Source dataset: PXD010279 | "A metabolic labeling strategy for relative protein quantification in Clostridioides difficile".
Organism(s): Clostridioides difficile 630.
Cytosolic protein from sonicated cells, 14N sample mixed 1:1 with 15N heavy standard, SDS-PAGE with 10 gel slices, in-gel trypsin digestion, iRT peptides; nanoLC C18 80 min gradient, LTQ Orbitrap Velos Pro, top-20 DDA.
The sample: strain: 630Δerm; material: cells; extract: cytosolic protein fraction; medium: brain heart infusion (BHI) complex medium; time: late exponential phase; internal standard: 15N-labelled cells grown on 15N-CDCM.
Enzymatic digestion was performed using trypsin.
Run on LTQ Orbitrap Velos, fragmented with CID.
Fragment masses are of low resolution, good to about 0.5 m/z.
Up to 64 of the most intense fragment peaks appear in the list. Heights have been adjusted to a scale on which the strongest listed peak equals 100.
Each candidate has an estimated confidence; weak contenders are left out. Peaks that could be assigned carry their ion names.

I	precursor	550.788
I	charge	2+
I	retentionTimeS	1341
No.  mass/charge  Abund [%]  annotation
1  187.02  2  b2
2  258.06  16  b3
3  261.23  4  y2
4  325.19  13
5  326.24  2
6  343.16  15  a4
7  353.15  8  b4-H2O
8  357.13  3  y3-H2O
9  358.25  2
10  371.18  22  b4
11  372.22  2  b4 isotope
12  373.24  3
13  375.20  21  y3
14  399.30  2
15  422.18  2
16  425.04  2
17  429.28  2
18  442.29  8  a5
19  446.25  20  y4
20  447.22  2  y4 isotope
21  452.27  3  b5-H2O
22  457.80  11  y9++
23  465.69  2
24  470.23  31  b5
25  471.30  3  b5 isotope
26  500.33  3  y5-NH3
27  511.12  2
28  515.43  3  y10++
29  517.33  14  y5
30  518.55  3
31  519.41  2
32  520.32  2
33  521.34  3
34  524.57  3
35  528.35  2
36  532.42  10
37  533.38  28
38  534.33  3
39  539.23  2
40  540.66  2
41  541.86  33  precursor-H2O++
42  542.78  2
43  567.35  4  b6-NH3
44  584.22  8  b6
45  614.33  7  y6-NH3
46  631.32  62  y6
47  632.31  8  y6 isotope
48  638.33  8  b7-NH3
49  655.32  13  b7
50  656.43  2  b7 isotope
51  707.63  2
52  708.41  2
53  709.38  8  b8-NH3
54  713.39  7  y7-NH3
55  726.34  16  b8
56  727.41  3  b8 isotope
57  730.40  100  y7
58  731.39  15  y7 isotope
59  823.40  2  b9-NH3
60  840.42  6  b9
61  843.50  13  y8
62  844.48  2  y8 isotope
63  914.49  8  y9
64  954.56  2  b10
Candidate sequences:
  ADAIVNAANNK (0.99)
Mods: none
Theoretical neutral mass: 1099.5622 Da
Explained intensity: 84%
Protein: Protein-ADP-ribose hydrolase (CD630_08650, Q18A61)
Protein's organism: Clostridioides difficile
Observed mass: 1099.561 Da